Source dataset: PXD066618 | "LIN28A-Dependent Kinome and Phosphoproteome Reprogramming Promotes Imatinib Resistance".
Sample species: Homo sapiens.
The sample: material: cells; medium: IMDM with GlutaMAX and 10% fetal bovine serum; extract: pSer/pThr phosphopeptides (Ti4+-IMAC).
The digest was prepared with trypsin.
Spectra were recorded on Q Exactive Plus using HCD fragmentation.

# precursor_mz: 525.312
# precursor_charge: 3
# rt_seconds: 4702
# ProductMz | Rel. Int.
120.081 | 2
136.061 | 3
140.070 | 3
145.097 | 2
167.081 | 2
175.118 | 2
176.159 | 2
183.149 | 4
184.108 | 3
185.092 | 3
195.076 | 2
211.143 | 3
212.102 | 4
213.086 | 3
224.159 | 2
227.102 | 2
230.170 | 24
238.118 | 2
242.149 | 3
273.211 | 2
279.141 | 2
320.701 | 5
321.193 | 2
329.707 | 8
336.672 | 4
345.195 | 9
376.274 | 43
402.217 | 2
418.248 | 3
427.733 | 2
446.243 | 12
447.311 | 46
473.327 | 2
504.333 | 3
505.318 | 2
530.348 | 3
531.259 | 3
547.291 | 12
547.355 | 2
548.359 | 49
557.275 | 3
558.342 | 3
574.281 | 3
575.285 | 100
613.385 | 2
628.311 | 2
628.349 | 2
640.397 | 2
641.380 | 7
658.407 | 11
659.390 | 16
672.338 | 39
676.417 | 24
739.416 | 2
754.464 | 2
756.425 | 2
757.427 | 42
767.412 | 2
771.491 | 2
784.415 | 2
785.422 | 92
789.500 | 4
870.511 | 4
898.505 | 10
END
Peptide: (+229.16)-DTEPLIQTAK(+229.16) (prob. 99%)
Mods: a TMT 6/10/11-plex tag on the N-terminus and a TMT 6/10/11-plex tag on K10
Chemical formula: C64[13C]8H122N14[15N]2O22
Theoretical neutral mass: 1572.9129 Da
Matched intensity: 86%
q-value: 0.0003
Protein's organism: Homo sapiens
Precursor neutral mass: 1572.914 Da
Peak identities: 183.149 (internal PL-CO); 211.143 (internal PL); 224.159 (y2^2); 227.102 (internal EP); 230.170 (tag ion); 242.149 (internal IQ); 329.707 (y4-H2O^2); 345.195 (b1); 376.274 (y1); 418.248 (a2); 446.243 (b2); 447.311 (y2); 530.348 (y3-H2O); 547.291 (a3); 548.359 (y3); 557.275 (b3-H2O); 575.285 (b3); 658.407 (y4-H2O); 659.390 (y4-NH3); 672.338 (b4); 676.417 (y4); 757.427 (a5); 767.412 (b5-H2O); 771.491 (y5-H2O); 785.422 (b5); 789.500 (y5); 870.511 (a6); 898.505 (b6)